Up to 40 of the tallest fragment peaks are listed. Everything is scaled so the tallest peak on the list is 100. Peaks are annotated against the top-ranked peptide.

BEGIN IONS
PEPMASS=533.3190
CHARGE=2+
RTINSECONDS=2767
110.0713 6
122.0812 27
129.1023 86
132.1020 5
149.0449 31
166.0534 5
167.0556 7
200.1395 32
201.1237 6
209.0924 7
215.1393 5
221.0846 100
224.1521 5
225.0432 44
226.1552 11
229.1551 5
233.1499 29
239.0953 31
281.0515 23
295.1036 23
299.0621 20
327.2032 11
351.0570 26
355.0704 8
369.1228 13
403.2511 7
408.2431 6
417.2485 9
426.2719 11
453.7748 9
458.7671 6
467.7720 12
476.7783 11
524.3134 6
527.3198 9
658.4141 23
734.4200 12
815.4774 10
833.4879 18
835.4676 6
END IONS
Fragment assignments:
m/z 132.1020: y(1) +L
m/z 233.1499: y(2) +T
m/z 658.4141: y(6)
m/z 209.0924: b(2) +[-17.0265]-QP
m/z 734.4200: b(7)
m/z 833.4879: b(8) +V
m/z 417.2485: b(8)^2
m/z 467.7720: b(9)^2 +T
m/z 215.1393: y(2)-H2O
m/z 815.4774: b(8)-H2O
m/z 408.2431: b(8)-H2O^2
m/z 458.7671: b(9)-H2O^2
m/z 524.3134: p-H2O^2
m/z 327.2032: internal-KPT
m/z 426.2719: internal-PTKV
m/z 527.3198: internal-PTKVT
Shortlist:
#1 [-17.0265]-QPAKPTKVTL 99%
Mods: cyclisation to pyroglutamate on the N-terminus
Formula: C49H84N12O14
Calculated mass: 1064.6230 Da
Precursor error: +0.4 ppm
Intensity explained: 25%
Bonds covered: 5 of 9
Source protein: Tight junction protein 1 (TJP1, Q07157)
Organism: Homo sapiens
Observed mass: 1064.623 Da

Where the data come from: Source species: Homo sapiens. Sample details: clinical group: metastatic ovarian cancer; extract: HLA class I immunopeptidome. No digest: the peptides were measured without adding a protease. MS instrument: Orbitrap Eclipse | fragmentation: HCD.